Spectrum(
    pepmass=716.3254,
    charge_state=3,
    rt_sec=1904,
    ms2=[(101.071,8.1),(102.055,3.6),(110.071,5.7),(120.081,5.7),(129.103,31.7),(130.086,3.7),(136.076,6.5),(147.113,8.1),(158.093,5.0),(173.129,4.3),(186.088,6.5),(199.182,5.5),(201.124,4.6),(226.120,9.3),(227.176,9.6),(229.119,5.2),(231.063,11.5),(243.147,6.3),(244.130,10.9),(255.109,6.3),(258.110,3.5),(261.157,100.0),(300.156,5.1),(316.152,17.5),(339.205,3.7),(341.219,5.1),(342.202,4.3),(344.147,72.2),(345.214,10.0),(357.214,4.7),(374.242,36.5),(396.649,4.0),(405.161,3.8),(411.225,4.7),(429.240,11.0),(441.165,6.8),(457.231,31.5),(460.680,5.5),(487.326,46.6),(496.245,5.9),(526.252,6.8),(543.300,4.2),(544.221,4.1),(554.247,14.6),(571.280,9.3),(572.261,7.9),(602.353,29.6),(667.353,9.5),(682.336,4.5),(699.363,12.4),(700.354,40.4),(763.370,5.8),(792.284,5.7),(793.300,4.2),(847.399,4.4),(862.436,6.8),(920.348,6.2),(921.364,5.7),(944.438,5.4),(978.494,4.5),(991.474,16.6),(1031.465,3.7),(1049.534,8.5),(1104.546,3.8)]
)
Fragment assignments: none
Peptide call: unidentified
Precursor neutral mass: 2145.954 Da

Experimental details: The analysed material came from Saccharomyces cerevisiae. The sample: material: mitochondria; genotype: fmp40 deletion; method: Orbitrap Exploris 480, DDA positive mode. The proteins had been digested by trypsin. Fragmentation mode: HCD.